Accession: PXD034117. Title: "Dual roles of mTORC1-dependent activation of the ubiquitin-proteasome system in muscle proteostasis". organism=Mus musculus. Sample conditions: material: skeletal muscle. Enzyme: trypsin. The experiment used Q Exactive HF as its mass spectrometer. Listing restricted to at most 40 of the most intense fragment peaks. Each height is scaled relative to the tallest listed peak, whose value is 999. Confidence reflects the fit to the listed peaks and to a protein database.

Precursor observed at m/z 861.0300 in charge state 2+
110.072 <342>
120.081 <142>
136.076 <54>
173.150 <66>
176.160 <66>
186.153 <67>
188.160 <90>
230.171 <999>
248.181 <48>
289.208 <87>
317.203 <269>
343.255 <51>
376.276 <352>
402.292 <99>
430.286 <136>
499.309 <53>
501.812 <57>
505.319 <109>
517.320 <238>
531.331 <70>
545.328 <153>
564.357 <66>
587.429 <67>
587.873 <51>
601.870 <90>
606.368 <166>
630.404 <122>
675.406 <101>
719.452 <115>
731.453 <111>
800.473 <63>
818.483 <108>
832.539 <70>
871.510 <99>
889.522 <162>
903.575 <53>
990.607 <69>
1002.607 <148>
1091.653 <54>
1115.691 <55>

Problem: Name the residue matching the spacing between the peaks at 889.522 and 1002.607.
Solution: The gap is 113.085, which matches leucine or isoleucine (L/I), residue mass 113.084.

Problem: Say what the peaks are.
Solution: 376.276: y1, 505.319: y2, 606.368: y3, 719.452: y4, 832.539: y5, 903.575: y6, 990.607: y7, 1091.653: y8, 317.203: b1, 430.286: b2, 517.320: b3, 630.404: b4, 731.453: b5, 818.483: b6, 889.522: b7, 1002.607: b8, 1115.691: b9, 499.309: b3-H2O, 800.473: b6-H2O, 871.510: b7-H2O, 289.208: a1, 402.292: a2, 230.171: whole tag

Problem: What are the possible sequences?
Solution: [TMT6plex]-SISLTSALLTEK[TMT6plex]
Match probability: 99%
Runners-up: none close

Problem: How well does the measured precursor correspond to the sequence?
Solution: The calculated m/z equals 861.0267; accordingly, the error equals +3.9 ppm.

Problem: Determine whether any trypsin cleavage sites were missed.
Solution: The peptide contains none.

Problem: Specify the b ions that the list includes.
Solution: b1, b2, b3, b4, b5, b6, b7, b8 and b9.